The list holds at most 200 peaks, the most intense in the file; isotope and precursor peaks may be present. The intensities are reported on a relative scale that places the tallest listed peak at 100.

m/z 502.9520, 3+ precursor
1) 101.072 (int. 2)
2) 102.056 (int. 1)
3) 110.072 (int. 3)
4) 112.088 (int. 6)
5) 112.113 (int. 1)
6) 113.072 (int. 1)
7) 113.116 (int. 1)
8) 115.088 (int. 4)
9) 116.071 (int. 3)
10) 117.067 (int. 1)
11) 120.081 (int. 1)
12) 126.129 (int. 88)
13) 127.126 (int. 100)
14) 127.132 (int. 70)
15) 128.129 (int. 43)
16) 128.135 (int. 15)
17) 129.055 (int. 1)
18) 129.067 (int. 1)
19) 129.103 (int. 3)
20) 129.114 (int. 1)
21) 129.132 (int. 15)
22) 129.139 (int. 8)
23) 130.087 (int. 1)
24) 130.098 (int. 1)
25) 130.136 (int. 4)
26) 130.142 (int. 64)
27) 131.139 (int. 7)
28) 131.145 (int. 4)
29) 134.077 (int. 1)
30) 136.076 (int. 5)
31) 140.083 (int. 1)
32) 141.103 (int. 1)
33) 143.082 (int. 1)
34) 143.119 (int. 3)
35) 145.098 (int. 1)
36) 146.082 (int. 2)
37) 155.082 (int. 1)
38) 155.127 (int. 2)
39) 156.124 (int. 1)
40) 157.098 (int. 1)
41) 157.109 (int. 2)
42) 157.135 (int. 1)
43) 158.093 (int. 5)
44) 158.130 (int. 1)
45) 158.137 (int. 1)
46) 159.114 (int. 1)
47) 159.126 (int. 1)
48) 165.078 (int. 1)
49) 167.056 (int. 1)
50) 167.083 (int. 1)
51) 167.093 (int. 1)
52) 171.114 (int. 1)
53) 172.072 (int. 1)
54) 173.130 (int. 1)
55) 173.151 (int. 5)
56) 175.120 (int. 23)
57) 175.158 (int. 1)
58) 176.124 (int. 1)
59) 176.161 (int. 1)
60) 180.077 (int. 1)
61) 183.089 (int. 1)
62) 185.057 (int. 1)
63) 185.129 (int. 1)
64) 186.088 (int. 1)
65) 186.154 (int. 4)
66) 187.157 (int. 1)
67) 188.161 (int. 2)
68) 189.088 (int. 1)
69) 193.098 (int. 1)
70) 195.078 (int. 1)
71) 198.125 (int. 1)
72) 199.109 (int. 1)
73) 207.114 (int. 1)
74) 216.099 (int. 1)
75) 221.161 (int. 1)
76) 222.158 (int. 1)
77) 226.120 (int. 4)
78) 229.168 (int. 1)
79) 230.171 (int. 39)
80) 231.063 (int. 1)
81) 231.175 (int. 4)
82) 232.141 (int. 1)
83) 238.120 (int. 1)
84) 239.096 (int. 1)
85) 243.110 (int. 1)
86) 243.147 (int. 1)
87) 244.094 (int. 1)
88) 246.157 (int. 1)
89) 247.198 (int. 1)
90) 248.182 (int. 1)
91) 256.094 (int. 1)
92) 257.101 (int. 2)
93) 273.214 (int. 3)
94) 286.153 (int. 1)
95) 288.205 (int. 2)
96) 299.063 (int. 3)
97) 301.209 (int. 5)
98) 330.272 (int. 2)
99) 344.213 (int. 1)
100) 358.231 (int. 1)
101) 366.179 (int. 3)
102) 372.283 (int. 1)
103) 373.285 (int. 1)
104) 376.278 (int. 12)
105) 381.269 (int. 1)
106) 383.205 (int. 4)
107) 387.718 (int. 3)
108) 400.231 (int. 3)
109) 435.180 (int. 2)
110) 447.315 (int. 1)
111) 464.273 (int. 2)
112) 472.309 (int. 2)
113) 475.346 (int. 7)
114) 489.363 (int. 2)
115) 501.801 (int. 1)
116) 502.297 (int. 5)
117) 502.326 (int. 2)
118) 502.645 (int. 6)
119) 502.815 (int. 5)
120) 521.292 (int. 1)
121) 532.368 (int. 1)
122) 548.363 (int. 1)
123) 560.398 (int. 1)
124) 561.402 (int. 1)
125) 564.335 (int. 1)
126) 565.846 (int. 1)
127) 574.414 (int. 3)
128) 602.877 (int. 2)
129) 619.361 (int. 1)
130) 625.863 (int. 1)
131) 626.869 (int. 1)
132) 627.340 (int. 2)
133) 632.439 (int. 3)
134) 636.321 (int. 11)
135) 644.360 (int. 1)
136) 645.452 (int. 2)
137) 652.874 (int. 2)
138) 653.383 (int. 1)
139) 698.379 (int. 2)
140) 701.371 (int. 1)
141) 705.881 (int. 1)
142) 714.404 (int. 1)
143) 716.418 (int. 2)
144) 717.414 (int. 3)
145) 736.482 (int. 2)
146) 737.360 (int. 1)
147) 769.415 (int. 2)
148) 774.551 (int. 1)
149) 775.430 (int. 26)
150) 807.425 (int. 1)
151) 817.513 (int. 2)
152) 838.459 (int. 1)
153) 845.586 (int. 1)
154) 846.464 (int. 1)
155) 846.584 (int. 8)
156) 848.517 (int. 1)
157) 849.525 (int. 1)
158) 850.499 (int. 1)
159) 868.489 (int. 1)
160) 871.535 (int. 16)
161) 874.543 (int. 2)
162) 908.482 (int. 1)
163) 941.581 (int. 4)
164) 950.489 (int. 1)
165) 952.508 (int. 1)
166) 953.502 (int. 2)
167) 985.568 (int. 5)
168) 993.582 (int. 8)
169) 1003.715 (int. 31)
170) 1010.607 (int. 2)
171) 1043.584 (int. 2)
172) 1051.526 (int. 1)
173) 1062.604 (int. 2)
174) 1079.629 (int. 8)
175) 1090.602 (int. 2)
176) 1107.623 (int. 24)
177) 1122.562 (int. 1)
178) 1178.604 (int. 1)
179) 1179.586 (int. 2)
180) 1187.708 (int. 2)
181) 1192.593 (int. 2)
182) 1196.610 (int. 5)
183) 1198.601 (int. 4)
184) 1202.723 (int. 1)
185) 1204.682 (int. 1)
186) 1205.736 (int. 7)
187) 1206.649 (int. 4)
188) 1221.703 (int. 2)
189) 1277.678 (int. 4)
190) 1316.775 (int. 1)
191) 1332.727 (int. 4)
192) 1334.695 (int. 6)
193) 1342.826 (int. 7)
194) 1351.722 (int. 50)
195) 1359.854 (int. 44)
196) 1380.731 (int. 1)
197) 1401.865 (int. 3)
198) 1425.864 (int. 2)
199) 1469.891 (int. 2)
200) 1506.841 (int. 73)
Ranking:
1. (tmt)-AYGDK(tmt)NPQR, probability 0.99
Modifications: a TMT 6/10/11-plex tag on the N-terminus and a TMT 6/10/11-plex tag on K5
Molecular formula: C60[13C]8H109N17[15N]2O19
Theoretical neutral mass: 1505.8356 Da
Error: -1.0 ppm
Explained intensity: 62%
Bond coverage: 8 of 8
Fragment assignments: 101.072 Q immonium; 112.088 R-NH3 immonium; 126.129 reporter; 127.126 reporter; 127.132 reporter; 128.129 reporter; 128.135 reporter; 129.114 R immonium; 129.132 reporter; 129.139 reporter; 130.136 reporter; 130.142 reporter; 131.139 reporter; 131.145 reporter; 136.076 Y immonium; 157.109 y1-H2O; 158.093 y1-NH3; 175.120 y1; 176.124 y1 isotope; 230.171 whole tag; 231.175 whole tag isotope; 273.214 a1; 286.153 y2-NH3; 301.209 b1; 383.205 y3-NH3; 400.231 y3; 464.273 b2; 521.292 b3; 636.321 b4; 644.360 int GDK(tmt)N; 871.535 y5; 993.582 b5; 1043.584 y7; 1079.629 a6; 1090.602 b6-NH3; 1107.623 b6; 1204.682 b7; 1206.649 y8; 1332.727 b8; 1506.841 parent

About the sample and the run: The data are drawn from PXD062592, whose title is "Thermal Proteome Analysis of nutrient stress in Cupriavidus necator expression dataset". The biological source of the sample is Cupriavidus necator H16. Proteins were subjected to digestion with trypsin. Spectrometer: Q Exactive. Processing: isotope clusters collapsed and converted to charge 1; other peaks left as measured.